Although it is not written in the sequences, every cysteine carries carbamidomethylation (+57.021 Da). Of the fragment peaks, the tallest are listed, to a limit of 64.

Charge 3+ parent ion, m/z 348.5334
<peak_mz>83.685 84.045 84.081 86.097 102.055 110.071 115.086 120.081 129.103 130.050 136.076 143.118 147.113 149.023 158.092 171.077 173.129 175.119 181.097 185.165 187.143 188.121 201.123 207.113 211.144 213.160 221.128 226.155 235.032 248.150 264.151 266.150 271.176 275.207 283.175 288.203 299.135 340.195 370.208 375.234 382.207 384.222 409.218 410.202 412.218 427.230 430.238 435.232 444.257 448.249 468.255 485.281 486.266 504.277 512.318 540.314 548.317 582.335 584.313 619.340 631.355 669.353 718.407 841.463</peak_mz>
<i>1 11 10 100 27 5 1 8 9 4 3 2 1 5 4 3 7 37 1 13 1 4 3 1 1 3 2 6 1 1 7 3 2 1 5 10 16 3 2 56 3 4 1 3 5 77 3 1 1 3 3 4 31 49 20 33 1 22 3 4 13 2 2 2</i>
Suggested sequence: KPSGGIESLR, very high, 98%
Mods: none | Formula: C44H78N14O15 | Theoretical neutral mass: 1042.5771 Da | Error: +1.2 ppm | Bond coverage: 7 of 9
Interpreted peaks:
- y1, 175.119
- y2, 288.203
- y3, 375.234
- y3++, 188.121
- y4, 504.277
- b2, 226.155
- b4, 370.208
- b5, 427.230
- b6, 540.314
- b7, 669.353
- y1-NH3, 158.092
- y2-NH3, 271.176
- y4-H2O, 486.266
- b5-H2O, 409.218
- b5-NH3, 410.202
- a6, 512.318
- internal-SL-CO, 173.129
- internal-SL, 201.123
- internal-PSGG, 299.135
- internal-PSGGI, 412.218
- imm(E-H2O), 84.045
- imm(K-NH3), 84.081
- imm(L/I), 86.097
- imm(E), 102.055

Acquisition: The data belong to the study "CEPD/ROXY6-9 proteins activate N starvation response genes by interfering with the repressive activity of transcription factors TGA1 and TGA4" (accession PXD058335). The sample was obtained from Arabidopsis thaliana. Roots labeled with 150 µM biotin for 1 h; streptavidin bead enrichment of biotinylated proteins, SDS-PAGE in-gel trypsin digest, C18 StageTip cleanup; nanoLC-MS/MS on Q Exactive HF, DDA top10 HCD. Experimental condition: strain: Col-0; material: root; treatment: biotin 150 µM, 1 h; extract: streptavidin pull-down of biotinylated proteins. Protease: trypsin. Data acquired on Q Exactive HF. Charge deconvolution was applied to those fragments whose charge was readable.